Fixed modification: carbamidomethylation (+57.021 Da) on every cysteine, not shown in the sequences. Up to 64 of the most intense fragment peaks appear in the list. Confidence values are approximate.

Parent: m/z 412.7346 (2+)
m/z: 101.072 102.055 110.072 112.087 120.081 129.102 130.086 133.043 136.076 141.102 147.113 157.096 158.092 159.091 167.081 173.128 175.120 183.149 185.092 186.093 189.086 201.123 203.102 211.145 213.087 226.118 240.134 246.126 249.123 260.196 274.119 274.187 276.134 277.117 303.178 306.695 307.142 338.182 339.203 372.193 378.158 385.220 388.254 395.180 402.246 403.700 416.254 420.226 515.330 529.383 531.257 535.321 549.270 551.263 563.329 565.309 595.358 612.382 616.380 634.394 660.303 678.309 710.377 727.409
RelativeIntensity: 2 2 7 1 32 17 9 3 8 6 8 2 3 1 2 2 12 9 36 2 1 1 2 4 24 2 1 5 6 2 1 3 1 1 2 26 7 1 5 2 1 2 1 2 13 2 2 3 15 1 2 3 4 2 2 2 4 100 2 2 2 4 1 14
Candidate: PDPLQVR
ID confidence: secure
Formula: C36H61N11O11
Monoisotopic mass: 823.4552 Da
Precursor error: -0.7 ppm
Matched intensity: 62%
Cleavages seen: 6 of 6
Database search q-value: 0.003
Source protein: Aminopeptidase NAALADL1 (Naaladl1, Q7M758)
Location: 652-658
Protein's organism: Mus musculus
Measured neutral mass: 823.455 Da
Peptide ends: one end was not made by the enzyme
Residues whose order the peaks leave open: none
Fragment assignments:
175.120 → y1
274.187 → y2
402.246 → y3
515.330 → y4
612.382 → y5
306.695 → y5++
727.409 → y6
213.087 → b2
158.092 → y1-NH3
385.220 → y3-NH3
595.358 → y5-NH3
710.377 → y6-NH3
185.092 → a2
183.149 → int. PL-CO
211.145 → int. PL
339.203 → int. PLQ
101.072 → immonium Q
112.087 → immonium R-NH3
186.093 → a2 isotope

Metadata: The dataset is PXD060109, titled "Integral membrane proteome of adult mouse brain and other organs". The sample was prepared from Mus musculus. Sample conditions: genotype: wild type; material: intestine; extract: integral membrane fraction (carbonate-extracted); time: adult. The proteins were cleaved with trypsin.